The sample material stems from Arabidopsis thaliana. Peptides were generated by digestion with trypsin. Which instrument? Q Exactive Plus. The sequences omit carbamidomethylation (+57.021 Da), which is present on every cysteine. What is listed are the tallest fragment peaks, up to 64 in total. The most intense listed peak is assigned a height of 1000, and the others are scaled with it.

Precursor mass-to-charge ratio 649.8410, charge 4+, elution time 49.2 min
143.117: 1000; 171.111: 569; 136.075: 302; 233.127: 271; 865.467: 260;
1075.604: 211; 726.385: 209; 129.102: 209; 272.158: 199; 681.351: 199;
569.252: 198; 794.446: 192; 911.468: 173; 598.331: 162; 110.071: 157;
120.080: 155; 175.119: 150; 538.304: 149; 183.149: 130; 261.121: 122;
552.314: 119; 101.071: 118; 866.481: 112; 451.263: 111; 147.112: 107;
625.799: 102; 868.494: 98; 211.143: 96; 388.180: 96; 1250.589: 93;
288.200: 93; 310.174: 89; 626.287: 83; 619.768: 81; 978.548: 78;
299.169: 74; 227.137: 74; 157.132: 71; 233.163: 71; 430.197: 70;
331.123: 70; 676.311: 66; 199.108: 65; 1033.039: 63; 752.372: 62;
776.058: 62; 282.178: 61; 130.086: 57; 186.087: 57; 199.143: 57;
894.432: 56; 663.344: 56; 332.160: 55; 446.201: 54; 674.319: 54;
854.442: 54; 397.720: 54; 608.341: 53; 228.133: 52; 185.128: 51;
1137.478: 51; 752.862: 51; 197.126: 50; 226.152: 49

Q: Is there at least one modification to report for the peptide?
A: No, there is none to report.

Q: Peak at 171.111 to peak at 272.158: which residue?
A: The spacing comes out at 101.047. That corresponds to threonine (T), residue mass 101.048.

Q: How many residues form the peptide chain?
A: Length: 22 residues.

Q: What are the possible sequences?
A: GITPYANLYHYDLPLALENKYK
Est. probability: 99%

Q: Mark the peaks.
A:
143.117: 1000 a2+; 171.111: 569 b2+; 136.075: 302 imm Y; 233.127: 271 internal-PY-CO; 865.467: 260 y7+;
1075.604: 211 y9+; 726.385: 209 ?; 129.102: 209 y1-H2O+; 272.158: 199 b3+; 681.351: 199 y5+;
569.252: 198 ?; 794.446: 192 ?; 911.468: 173 ?; 598.331: 162 ?; 110.071: 157 imm H;
120.080: 155 ?; 175.119: 150 ?; 538.304: 149 y9++; 183.149: 130 internal-LP-CO; 261.121: 122 internal-PY;
552.314: 119 y4+; 101.071: 118 ?; 866.481: 112 ?; 451.263: 111 ?; 147.112: 107 y1+;
625.799: 102 ?; 868.494: 98 ?; 211.143: 96 internal-LP; 388.180: 96 ?; 1250.589: 93 ?;
288.200: 93 ?; 310.174: 89 y2+; 626.287: 83 ?; 619.768: 81 ?; 978.548: 78 y8+;
299.169: 74 internal-ANL; 227.137: 74 ?; 157.132: 71 internal-LA-CO; 233.163: 71 ?; 430.197: 70 ?;
331.123: 70 ?; 676.311: 66 ?; 199.108: 65 internal-TP; 1033.039: 63 y17++; 752.372: 62 ?;
776.058: 62 ?; 282.178: 61 internal-PLA; 130.086: 57 y1-NH3+; 186.087: 57 internal-AN; 199.143: 57 ?;
894.432: 56 ?; 663.344: 56 y5-H2O+; 332.160: 55 internal-PYA; 446.201: 54 internal-PYAN; 674.319: 54 ?;
854.442: 54 ?; 397.720: 54 y6++; 608.341: 53 ?; 228.133: 52 internal-NL; 185.128: 51 internal-LA;
1137.478: 51 ?; 752.862: 51 ?; 197.126: 50 ?; 226.152: 49 ?

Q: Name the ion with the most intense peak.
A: m/z 143.117 is a2+: the first 2 residues (GI), charge 1+, minus CO.

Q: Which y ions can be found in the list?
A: y1, y2, y4, y5, y6, y7, y8, y9 and y17.